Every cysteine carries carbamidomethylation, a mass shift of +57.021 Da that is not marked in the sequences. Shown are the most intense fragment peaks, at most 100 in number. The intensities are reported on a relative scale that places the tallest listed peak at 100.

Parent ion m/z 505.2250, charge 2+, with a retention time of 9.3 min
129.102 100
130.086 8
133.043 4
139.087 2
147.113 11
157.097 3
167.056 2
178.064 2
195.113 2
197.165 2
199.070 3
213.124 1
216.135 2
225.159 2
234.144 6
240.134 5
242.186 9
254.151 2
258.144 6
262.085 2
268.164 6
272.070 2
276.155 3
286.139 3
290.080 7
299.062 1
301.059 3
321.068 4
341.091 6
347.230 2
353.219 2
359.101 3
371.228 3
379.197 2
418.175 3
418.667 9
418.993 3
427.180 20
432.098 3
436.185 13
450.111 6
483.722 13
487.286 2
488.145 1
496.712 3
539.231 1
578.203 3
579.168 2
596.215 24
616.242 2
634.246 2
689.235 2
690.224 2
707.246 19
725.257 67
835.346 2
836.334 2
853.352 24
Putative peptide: [Carbamyl]-IKECCEK [low, 45%]; [Carbamyl]-LKECCEK [low, 45%]
Mass alone cannot separate the I and L versions.
Observed mass: 1008.435 Da
Annotated peaks (top candidate): a1 129.102 | y5 725.257 | y4 596.215 | y6 853.352 | y6 2+ 427.180 | y5-H2O 707.246 | y3 436.185 | y1 147.113 | y6-NH3 2+ 418.667 | y1-NH3 130.086 | internal EC 290.080 | internal ECC 450.111 | y2-H2O 258.144 | b2-NH3 268.164 | internal CC 321.068 | immonium C(cam) 133.043 | y2 276.155 | precursor-NH3 2+ 496.712 | internal ECC-H2O 432.098 | y4-H2O 578.203 | b1 157.097 | y3-H2O 418.175 | y6-NH3 836.334 | internal EC-H2O 272.070 | internal EC-CO 262.085 | y6-H2O 835.346

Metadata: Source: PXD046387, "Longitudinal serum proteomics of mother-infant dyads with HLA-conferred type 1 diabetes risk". Organism(s): Homo sapiens. Serum proteomes were profiled longitudinally in mother-infant dyads with HLA-conferred type 1 diabetes susceptibility, where infants were weaned to extensively hydrolyzed or regular infant formula. Maternal samples were taken in pregnancy, at delivery and postpartum, and infant samples from cord blood onward, to study feeding effects, dyad correlations and perinatal and age-related changes. Experimental condition: material: serum; clinical group: HLA-conferred type 1 diabetes risk. Peptides were generated by digestion with trypsin. The instrument in this experiment was Q Exactive HF; ions were fragmented by HCD.